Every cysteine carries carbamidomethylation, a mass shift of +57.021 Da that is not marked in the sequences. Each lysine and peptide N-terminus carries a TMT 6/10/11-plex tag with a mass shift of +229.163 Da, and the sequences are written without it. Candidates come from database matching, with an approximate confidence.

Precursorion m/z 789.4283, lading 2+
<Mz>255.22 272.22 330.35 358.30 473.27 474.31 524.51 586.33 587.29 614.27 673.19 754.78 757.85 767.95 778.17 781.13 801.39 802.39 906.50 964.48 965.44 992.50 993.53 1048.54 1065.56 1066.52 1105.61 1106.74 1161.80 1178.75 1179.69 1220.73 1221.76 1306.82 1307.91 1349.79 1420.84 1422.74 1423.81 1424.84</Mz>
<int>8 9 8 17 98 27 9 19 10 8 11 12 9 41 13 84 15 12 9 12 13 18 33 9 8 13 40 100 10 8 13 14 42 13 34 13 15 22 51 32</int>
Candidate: QDLSQYTLQPR
Est. probability: 99%
Modified residues: only the fixed ones; Chemical formula: C66[13C]4H113N18[15N]O22; Calculated monoisotopic mass: 1576.8412 Da
Marked peaks: 272.22 y2+; 614.27 y5+; 992.50 y8+; 1105.61 y9+; 1220.73 y10+; 358.30 b1+; 473.27 b2+; 586.33 b3+; 801.39 b5+; 964.48 b6+; 1065.56 b7+; 1178.75 b8+; 1306.82 b9+; 255.22 y2-NH3+; 1048.54 b7-NH3+; 330.35 a1+; 474.31 b2+ isotope

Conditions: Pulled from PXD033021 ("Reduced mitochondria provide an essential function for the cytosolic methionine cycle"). The sample material stems from Paratrimastix pyriformis. The protease used was trypsin. Fragmentation by CID; spectra measured on Orbitrap Fusion. Fragment masses are of low resolution, good to about 0.5 m/z.